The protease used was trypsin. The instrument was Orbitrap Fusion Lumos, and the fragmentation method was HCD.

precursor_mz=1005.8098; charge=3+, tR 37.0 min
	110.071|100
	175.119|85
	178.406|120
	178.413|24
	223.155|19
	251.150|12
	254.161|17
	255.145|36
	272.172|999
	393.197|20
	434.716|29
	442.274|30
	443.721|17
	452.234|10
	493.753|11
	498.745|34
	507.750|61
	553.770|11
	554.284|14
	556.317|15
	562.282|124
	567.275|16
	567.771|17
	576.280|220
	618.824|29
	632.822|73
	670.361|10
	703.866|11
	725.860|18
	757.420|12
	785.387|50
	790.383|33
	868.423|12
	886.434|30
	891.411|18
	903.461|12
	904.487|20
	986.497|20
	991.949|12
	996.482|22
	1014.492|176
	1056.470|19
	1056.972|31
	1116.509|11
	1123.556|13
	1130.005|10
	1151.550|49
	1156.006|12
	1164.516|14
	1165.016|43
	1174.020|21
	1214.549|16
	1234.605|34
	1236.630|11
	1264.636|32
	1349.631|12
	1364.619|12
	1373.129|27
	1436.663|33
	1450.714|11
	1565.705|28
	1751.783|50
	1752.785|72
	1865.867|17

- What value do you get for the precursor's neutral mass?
  3014.408 Da, calculated as (m/z − 1.00728) × 3.

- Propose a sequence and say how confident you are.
  [+304.2071]-HNNDTQHIWESDSNEFSVIADPR
ID confidence: confident, 99%

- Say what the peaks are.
  110.071: Imm-H
175.119: y1
223.155: int. HI-CO
251.150: int. HI
254.161: y2-H2O
255.145: y2-NH3
272.172: y2
393.197: b4 2+
434.716: b5-H2O 2+
442.274: b1
443.721: b5 2+
498.745: b6-H2O 2+
507.750: b6 2+
556.317: b2
567.275: b7-H2O 2+
567.771: b7-NH3 2+
576.280: b7 2+
632.822: b8 2+
670.361: b3
725.860: b9 2+
757.420: y7
785.387: b4
790.383: b10 2+
868.423: b5-H2O
886.434: b5
891.411: b12 2+
904.487: y8
986.497: a6
991.949: b14 2+
996.482: b6-H2O
1014.492: b6
1056.470: b15 2+
1056.972: b15 2+ M+1
1123.556: a7
1130.005: b16 2+
1151.550: b7
1164.516: b17-H2O 2+
1165.016: b17-NH3 2+
1214.549: b18-NH3 2+
1234.605: y11
1264.636: b8
1349.631: y12
1436.663: y13
1450.714: b9
1565.705: y14
1751.783: y15
1752.785: y15 M+1

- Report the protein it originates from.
  Endoplasmin (HSP90B1, P14625), residues 215 to 237.